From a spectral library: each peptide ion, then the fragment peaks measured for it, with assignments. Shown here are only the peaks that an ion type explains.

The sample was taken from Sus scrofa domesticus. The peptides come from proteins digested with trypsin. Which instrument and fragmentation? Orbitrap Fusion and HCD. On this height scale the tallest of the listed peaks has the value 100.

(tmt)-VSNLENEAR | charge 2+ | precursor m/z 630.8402
(102.055, 16.1) <imm. E>,
(112.087, 4.4) <imm. R-NH3>,
(158.092, 15.0) <y1-NH3>,
(175.119, 61.1) <y1>,
(230.170, 100.0) <tag ion>,
(246.156, 28.5) <y2>,
(301.244, 10.6) <a1>,
(329.238, 10.9) <b1>,
(530.313, 17.8) <b3>,
(643.397, 15.2) <b4>,
(772.439, 13.7) <b5>,
(886.484, 9.3) <b6>,
(932.445, 14.9) <y8>,
(1015.525, 10.6) <b7>
P(correct): 99%

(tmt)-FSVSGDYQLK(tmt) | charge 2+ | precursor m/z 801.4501
(120.081, 3.0) <imm. F>,
(136.075, 4.2) <imm. Y>,
(230.170, 100.0) <tag ion>,
(292.129, 4.1) <internal YQ>,
(349.243, 11.5) <a1>,
(376.275, 40.0) <y1>,
(377.238, 22.8) <b1>,
(436.274, 3.6) <a2>,
(464.270, 24.9) <b2>,
(489.359, 17.6) <y2>,
(535.343, 10.5) <a3>,
(563.338, 9.5) <b3>,
(617.417, 8.5) <y3>,
(650.371, 11.3) <b4>,
(689.381, 3.5) <b5-H2O>,
(707.397, 5.2) <b5>,
(780.479, 23.3) <y4>,
(792.941, 3.7) <parent-NH3²⁺>,
(822.416, 34.3) <b6>,
(895.502, 3.5) <y5>,
(952.525, 7.1) <y6>,
(957.484, 4.0) <a7>,
(985.473, 5.2) <b7>,
(986.481, 5.9) <b7 13C>,
(1039.558, 13.6) <y7>,
(1113.536, 10.8) <b8>,
(1138.621, 4.2) <y8>,
(1225.657, 11.1) <y9>
P(correct): 99%

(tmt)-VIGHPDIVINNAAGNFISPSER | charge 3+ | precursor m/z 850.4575
(110.071, 15.0) <imm. H>,
(120.080, 5.6) <imm. F>,
(175.118, 35.8) <y1>,
(230.170, 47.1) <tag ion>,
(257.124, 7.3) <internal NAA>,
(287.135, 4.7) <y2-NH3>,
(298.176, 5.5) <internal ISP>,
(304.161, 31.6) <y2>,
(318.705, 12.2) <b4²⁺>,
(326.171, 8.1) <internal PDI>,
(329.238, 6.9) <b1>,
(424.745, 100.0) <b6²⁺>,
(442.323, 4.9) <b2>,
(471.219, 5.8) <y4-NH3>,
(481.287, 40.3) <b7²⁺>,
(488.246, 10.0) <y4>,
(499.344, 19.0) <b3>,
(530.821, 24.7) <b8²⁺>,
(575.277, 9.5) <y5>,
(587.365, 4.6) <b9²⁺>,
(608.408, 11.1) <a4>,
(636.402, 33.6) <b4>,
(644.386, 5.2) <b10²⁺>,
(688.367, 5.6) <y6>,
(817.414, 6.7) <y7-H2O>,
(848.479, 7.8) <b6>,
(949.473, 5.1) <y8>,
(1006.493, 15.5) <y9>,
(1077.531, 11.5) <y10>,
(1148.562, 6.6) <y11>,
(1262.609, 4.7) <y12>,
(1376.655, 6.3) <y13>
P(correct): 99%

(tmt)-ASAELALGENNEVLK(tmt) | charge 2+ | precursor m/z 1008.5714
(159.077, 2.6) <internal SA>,
(230.170, 100.0) <tag ion>,
(273.212, 13.1) <a1>,
(288.120, 3.1) <internal SAE>,
(301.207, 23.9) <b1>,
(314.170, 4.4) <internal AEL>,
(360.243, 3.7) <a2>,
(376.275, 77.9) <y1>,
(388.239, 24.6) <b2>,
(431.282, 6.0) <a3>,
(459.276, 21.7) <b3>,
(489.359, 41.7) <y2>,
(560.324, 15.3) <a4>,
(588.318, 70.8) <b4>,
(588.427, 25.7) <y3>,
(673.407, 11.5) <a5>,
(699.459, 5.6) <y4-H2O>,
(701.402, 52.1) <b5>,
(717.470, 53.4) <y4>,
(744.445, 3.8) <a6>,
(772.439, 80.8) <b6>,
(831.510, 6.5) <y5>,
(867.514, 3.0) <b7-H2O>,
(885.522, 34.0) <b7>,
(942.543, 13.1) <b8>,
(1000.060, 9.1) <parent-NH3²⁺>,
(1000.557, 20.5) <parent-NH3²⁺ 13C>,
(1071.583, 13.4) <b9>,
(1131.621, 4.6) <y8>,
(1185.633, 7.5) <b10>
P(correct): 99%

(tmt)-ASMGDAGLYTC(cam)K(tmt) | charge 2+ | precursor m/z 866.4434
(136.075, 6.7) <imm. Y>,
(230.170, 100.0) <tag ion>,
(244.094, 3.0) <internal GDA>,
(273.212, 14.8) <a1>,
(301.207, 19.4) <b1>,
(360.244, 4.7) <a2>,
(376.276, 18.7) <y1>,
(388.239, 16.1) <b2>,
(491.284, 3.5) <a3>,
(519.281, 7.3) <b3>,
(536.306, 12.5) <y2>,
(576.305, 4.7) <b4>,
(637.354, 15.3) <y3>,
(691.328, 34.3) <b5>,
(762.364, 5.4) <b6>,
(800.417, 12.4) <y4>,
(819.387, 13.1) <b7>,
(857.925, 2.3) <parent-NH3²⁺>,
(904.476, 5.3) <a8>,
(913.499, 4.3) <y5>,
(932.471, 12.4) <b8>,
(970.521, 6.9) <y6>,
(1041.559, 19.0) <y7>,
(1067.537, 3.2) <a9>,
(1095.535, 4.3) <b9>,
(1156.580, 2.4) <y8>,
(1196.579, 2.7) <b10>,
(1213.610, 3.8) <y9>,
(1214.612, 3.9) <y9 13C>,
(1431.670, 3.6) <y11>
P(correct): 99%

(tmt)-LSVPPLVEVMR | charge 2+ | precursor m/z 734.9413
(102.055, 7.0) <imm. E>,
(158.092, 5.0) <y1-NH3>,
(175.119, 29.1) <y1>,
(230.170, 100.0) <tag ion>,
(289.133, 5.9) <y2-NH3>,
(306.159, 3.3) <y2>,
(315.259, 18.8) <a1>,
(343.254, 24.5) <b1>,
(402.290, 4.4) <a2>,
(405.228, 10.4) <y3>,
(407.265, 5.3) <internal VPPL>,
(412.275, 6.8) <b2-H2O>,
(430.286, 48.4) <b2>,
(470.765, 4.4) <y8²⁺>,
(501.360, 16.4) <a3>,
(511.344, 6.4) <b3-H2O>,
(529.355, 34.5) <b3>,
(536.308, 8.4) <internal PPLVE>,
(635.376, 7.4) <internal PPLVEV>,
(836.545, 12.2) <b6>,
(843.473, 6.4) <y7>,
(923.504, 11.3) <y8-NH3>,
(940.529, 55.5) <y8>,
(1039.600, 7.8) <y9>,
(1064.654, 6.7) <b8>,
(1126.629, 25.7) <y10>
P(correct): 99%